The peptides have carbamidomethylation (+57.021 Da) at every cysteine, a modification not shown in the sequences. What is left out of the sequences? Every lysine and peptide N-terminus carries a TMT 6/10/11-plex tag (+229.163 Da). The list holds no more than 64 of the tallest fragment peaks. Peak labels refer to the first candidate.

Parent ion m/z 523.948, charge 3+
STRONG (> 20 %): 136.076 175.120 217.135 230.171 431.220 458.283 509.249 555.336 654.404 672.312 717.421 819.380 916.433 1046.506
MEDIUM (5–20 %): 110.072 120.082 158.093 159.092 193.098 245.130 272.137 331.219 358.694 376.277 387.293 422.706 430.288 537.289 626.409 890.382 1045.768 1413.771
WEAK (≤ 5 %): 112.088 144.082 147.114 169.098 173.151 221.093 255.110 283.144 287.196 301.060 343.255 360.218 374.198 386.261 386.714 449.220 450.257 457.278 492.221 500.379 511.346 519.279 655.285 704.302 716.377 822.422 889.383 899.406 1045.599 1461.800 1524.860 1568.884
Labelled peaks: 175.120 is y1 | 509.249 is y4 | 672.312 is y5 | 819.380 is y6 | 916.433 is y7 | 458.283 is b2 | 555.336 is b3 | 654.404 is b4 | 158.093 is y1-NH3 | 272.137 is y2-NH3 | 492.221 is y4-NH3 | 655.285 is y5-NH3 | 899.406 is y7-NH3 | 331.219 is a1 | 430.288 is a2 | 626.409 is a4 | 193.098 is YG-CO internal | 217.135 is PF-CO internal | 221.093 is YG internal | 245.130 is PF internal | 112.088 is imm. R-NH3 | 120.082 is imm. F | 136.076 is imm. Y | 230.171 is whole tag
Top hit: EVPVPFYGYNR (confident)
Modifications: only the fixed ones
Elemental formula: C72[13C]4H109N16[15N]O19
Monoisotopic mass: 1568.8190 Da
Explained intensity: 63%
Bonds covered: 7 of 10
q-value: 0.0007
Species: Cupriavidus necator

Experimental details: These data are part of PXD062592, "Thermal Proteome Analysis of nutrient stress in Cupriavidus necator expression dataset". Organism of origin: Cupriavidus necator H16. Conditions of this sample: strain: H16; material: cells. Protease: trypsin. Recorded on Q Exactive. Processing: isotope clusters collapsed and converted to charge 1; other peaks left as measured.